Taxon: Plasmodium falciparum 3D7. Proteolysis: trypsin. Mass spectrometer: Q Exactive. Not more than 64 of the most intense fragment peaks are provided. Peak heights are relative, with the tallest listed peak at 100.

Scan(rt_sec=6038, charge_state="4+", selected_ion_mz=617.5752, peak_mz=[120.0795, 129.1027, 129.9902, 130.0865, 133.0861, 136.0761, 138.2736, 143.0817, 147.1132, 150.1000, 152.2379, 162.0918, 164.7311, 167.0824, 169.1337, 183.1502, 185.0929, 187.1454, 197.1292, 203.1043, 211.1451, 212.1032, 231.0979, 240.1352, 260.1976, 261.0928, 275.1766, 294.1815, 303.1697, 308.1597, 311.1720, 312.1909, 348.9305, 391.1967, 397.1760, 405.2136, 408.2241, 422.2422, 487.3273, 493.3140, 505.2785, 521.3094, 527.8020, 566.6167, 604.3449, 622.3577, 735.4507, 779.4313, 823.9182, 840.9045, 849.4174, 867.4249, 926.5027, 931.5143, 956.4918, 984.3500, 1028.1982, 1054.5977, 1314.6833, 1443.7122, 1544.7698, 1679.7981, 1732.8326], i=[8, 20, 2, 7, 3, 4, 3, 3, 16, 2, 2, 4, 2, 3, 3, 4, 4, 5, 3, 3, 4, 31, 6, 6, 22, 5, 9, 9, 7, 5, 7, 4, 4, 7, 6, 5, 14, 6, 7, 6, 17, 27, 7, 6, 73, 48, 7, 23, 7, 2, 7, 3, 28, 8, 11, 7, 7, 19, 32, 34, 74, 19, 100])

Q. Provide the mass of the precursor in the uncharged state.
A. 2466.272 Da, found by subtracting 1.00728 from the m/z and multiplying the difference by 4.

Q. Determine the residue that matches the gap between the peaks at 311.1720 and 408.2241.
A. Here the gap is 97.0521, a match for proline (P) with its residue mass of 97.0528.

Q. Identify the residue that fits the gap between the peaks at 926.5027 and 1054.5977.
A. Difference 128.0950, in line with lysine (K) (residue mass 128.0950).

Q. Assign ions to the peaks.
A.
- y1 +K, 147.1132
- y2 +L, 260.1976
- y3^2 +I, 187.1454
- y4 +N, 487.3273
- y6 +YE, 779.4313
- y7 +F, 926.5027
- y8 +K, 1054.5977
- y8^2, 527.8020
- y10 +ME, 1314.6833
- y11 +E, 1443.7122
- y12 +T, 1544.7698
- b2 +VP, 197.1292
- b3 +N, 311.1720
- b4 +P, 408.2241
- b5 +L, 521.3094
- b6 +T, 622.3577
- y1-18, 129.1027
- y1-17, 130.0865
- b4-17, 391.1967
- b6-18, 604.3449
- a2, 169.1337
- a5, 493.3140
- internal-PL-28, 183.1502
- internal-TT-18, 185.0929
- internal-TT, 203.1043
- internal-PL, 211.1451
- internal-PN, 212.1032
- internal-TE, 231.0979
- internal-EM, 261.0928
- internal-PLT-18, 294.1815
- internal-PLT, 312.1909
- internal-EKF, 405.2136
- internal-PNPL, 422.2422
- Imm-F, 120.0795
- Imm-Y, 136.0761

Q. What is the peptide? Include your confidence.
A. VPNPLTISTTEMEKFYENILK - near certain, 98%

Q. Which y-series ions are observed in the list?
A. y1, y2, y3, y4, y6, y7, y8, y10, y11 and y12.

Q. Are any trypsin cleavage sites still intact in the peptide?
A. Uncut after K14; total 1.